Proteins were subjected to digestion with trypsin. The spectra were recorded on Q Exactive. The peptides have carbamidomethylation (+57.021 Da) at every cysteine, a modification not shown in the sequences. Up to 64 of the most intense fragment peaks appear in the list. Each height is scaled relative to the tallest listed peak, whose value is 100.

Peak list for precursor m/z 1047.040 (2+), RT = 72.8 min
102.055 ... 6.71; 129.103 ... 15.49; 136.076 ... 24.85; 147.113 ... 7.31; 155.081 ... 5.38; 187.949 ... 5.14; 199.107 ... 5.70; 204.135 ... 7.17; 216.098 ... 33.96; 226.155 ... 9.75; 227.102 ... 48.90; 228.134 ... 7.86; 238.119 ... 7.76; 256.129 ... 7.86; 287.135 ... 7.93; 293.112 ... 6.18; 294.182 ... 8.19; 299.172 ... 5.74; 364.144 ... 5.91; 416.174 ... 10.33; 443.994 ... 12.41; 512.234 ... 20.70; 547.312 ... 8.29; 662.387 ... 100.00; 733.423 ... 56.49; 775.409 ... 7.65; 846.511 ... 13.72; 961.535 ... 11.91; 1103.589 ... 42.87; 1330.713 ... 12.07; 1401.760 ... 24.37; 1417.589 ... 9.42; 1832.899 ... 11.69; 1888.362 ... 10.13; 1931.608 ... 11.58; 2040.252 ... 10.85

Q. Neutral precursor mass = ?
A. Multiplying (m/z − 1.00728) by 2 gives a neutral mass of 2092.065 Da.

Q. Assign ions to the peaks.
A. 147.11 = y(1), 204.14 = y(2), 547.31 = y(5), 775.41 = y(7), 1103.59 = y(10), 1330.71 = y(12), 1401.76 = y(13), 216.10 = b(2), 287.14 = b(3), 416.17 = b(4), 129.10 = y(1)-H2O, 299.17 = internal LAN, 102.06 = immonium E, 136.08 = immonium Y

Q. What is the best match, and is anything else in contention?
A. NTAEYLANITNIDLETLGK [99%]